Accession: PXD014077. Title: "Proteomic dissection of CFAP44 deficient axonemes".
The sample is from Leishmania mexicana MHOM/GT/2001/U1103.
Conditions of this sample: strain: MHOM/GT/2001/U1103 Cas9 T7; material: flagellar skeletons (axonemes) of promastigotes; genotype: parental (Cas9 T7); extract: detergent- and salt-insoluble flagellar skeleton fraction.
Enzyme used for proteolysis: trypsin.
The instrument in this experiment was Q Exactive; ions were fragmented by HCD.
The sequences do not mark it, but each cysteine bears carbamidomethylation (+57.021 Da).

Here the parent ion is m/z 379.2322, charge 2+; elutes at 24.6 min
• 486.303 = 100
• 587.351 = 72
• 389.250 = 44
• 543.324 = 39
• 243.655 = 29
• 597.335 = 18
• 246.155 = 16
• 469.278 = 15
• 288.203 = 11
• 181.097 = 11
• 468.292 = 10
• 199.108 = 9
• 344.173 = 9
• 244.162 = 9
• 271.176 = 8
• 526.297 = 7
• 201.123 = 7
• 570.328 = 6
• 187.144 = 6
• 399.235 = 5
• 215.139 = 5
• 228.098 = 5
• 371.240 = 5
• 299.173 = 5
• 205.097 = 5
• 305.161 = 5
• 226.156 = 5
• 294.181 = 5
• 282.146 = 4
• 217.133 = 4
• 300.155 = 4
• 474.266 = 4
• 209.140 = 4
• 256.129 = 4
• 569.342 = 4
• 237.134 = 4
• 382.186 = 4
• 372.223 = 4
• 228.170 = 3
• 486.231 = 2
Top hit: AVTPTLR
Match confidence: firm, 98%
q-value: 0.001
Organism: Leishmania mexicana
Precursor neutral mass: 756.450 Da
Residues the ladder does not order: A1-V2, L6-R7
Fragment assignments: [(486.303, "y4"), (587.351, "y5"), (389.250, "y3"), (243.655, "y4²⁺"), (469.278, "y4-NH3"), (288.203, "y2"), (181.097, "int. TP-H2O"), (468.292, "y4-H2O"), (199.108, "int. TP"), (244.162, "a3"), (271.176, "y2-NH3"), (201.123, "int. VT"), (570.328, "y5-NH3"), (187.144, "int. TL-CO"), (215.139, "int. TL"), (371.240, "y3-H2O"), (294.181, "y5²⁺"), (282.146, "int. TPT-H2O"), (300.155, "int. TPT"), (569.342, "y5-H2O"), (372.223, "y3-NH3")]